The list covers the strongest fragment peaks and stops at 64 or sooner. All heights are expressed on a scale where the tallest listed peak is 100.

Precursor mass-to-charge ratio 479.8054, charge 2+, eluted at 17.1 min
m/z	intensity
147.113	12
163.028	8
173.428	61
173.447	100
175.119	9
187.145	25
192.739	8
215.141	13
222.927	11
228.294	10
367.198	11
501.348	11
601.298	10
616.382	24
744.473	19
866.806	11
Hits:
  TLKDVVKR (very strong)
Modified residues: none
Mass error: -0.9 ppm
Explained intensity: 30%
Bonds covered: 4 of 7
Protein's organism: Clostridioides difficile
Stretches of unproven order: T1-L2, V5-K7
Interpreted peaks:
147.113	12	?
163.028	8	?
173.428	61	?
173.447	100	?
175.119	9	y1
187.145	25	a2
192.739	8	?
215.141	13	b2
222.927	11	?
228.294	10	?
367.198	11	?
501.348	11	y4
601.298	10	?
616.382	24	y5
744.473	19	y6
866.806	11	?

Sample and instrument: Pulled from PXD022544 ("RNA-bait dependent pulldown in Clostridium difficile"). The sample material stems from Clostridioides difficile 630. RNA-binding proteins of Clostridium difficile strain 630 were captured from cell lysate with biotinylated bait RNAs on streptavidin beads and identified by mass spectrometry. Sample conditions: strain: 630; material: cell lysate; extract: RNA-bait pull-down eluate (streptavidin beads). Digestion protease: trypsin. Precursors were fragmented using HCD; instrument: Orbitrap Fusion.